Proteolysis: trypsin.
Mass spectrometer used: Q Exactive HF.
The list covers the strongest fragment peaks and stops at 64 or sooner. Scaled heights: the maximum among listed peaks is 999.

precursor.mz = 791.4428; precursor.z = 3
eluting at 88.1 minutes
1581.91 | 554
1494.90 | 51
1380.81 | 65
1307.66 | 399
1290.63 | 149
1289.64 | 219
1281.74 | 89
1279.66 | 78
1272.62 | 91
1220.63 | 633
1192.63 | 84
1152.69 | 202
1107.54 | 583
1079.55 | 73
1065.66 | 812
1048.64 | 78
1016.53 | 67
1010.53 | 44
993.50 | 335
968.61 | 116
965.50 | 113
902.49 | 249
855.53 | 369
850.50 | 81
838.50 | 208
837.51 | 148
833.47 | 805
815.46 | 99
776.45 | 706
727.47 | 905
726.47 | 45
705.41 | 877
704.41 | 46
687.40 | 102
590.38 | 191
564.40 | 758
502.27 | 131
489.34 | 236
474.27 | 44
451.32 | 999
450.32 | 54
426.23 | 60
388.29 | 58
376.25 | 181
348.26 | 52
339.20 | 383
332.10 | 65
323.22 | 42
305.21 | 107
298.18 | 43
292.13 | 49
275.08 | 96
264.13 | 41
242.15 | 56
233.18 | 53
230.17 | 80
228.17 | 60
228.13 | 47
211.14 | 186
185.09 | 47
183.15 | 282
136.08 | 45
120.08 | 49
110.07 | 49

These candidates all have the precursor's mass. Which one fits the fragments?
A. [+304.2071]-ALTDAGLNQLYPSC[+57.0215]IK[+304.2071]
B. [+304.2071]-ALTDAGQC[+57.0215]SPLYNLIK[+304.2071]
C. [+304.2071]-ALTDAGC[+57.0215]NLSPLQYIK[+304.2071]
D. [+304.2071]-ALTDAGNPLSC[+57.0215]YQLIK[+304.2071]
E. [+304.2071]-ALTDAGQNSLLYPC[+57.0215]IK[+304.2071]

Answer C: [+304.2071]-ALTDAGC[+57.0215]NLSPLQYIK[+304.2071].

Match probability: 99%
Assignments: imm. Y (136.08), PL-CO internal (183.15), SP internal (185.09), PL internal (211.14), NL internal (228.13), LQ internal (242.15), QY-CO internal (264.13), C[+57.0215]N internal (275.08), QY internal (292.13), LSP internal (298.18), cleaved tag (305.21), GC[+57.0215]N internal (332.10), PLQ internal (339.20), a1 (348.26), b1 (376.25), SPLQ internal (426.23), y1 (451.32), b2 (489.34), PLQY internal (502.27), y2 (564.40), b3 (590.38), b4-H2O (687.40), b4 (705.41), y3 (727.47), b5 (776.45), b6-H2O (815.46), b6 (833.47), y4-H2O (837.51), y4-NH3 (838.50), y4 (855.53), a7 (965.50), y5 (968.61), b7 (993.50), y6-NH3 (1048.64), y6 (1065.66), a8 (1079.55), b8 (1107.54), y7 (1152.69), a9 (1192.63), b9 (1220.63), a10 (1279.66), b10-H2O (1289.64), b10-NH3 (1290.63), b10 (1307.66)